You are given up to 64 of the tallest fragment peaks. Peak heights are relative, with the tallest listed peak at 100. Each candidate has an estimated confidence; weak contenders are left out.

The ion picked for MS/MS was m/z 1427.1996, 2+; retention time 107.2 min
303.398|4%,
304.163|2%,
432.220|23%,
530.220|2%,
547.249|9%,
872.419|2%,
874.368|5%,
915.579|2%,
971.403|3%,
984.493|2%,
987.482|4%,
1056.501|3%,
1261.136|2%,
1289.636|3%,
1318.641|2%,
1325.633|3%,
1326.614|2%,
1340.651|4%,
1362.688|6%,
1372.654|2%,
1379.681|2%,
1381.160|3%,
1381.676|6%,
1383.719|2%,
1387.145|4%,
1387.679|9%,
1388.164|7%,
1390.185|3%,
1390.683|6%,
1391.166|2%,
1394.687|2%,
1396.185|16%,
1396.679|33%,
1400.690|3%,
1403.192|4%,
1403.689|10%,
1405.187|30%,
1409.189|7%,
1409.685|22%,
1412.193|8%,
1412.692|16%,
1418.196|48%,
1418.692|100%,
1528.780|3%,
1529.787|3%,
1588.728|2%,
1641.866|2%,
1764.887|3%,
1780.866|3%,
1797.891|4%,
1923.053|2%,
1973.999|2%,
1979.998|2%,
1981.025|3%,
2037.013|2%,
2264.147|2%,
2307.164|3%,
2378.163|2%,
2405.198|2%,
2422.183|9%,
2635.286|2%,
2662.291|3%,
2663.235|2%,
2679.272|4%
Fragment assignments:
304.16 y2
432.22 y3
530.22 y4-NH3
547.25 y4
872.42 y7-H2O
971.40 b9
987.48 y8
1056.50 y9-H2O
1318.64 y11
1325.63 b12
1418.20 p-H2O++
1418.69 p-NH3++
1528.78 y13
1529.79 y13 isotope
1641.87 y14
1980.00 y17-NH3
2307.16 b21
2405.20 b22-NH3
2422.18 b22
2662.29 b24-NH3
2679.27 b24
Ranked matches: {"EFGAGPLFNQILPLLMSPTLEDQER with a potassium ion in place of a proton (+37.956 Da); the site is not settled": "40%", "something unlisted": "60%"}

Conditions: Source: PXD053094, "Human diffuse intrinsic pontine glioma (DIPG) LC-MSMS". The sample originates from Homo sapiens. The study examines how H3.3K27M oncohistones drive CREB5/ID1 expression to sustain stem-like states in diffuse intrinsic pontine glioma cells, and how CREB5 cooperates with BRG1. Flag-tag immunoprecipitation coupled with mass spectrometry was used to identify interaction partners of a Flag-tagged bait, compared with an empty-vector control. Sample details: material: anti-Flag immunoprecipitate from whole-cell lysate; extract: Flag affinity pull-down, SDS-PAGE gel bands. The enzyme used for digestion was trypsin. These are HCD spectra acquired on Q Exactive HF.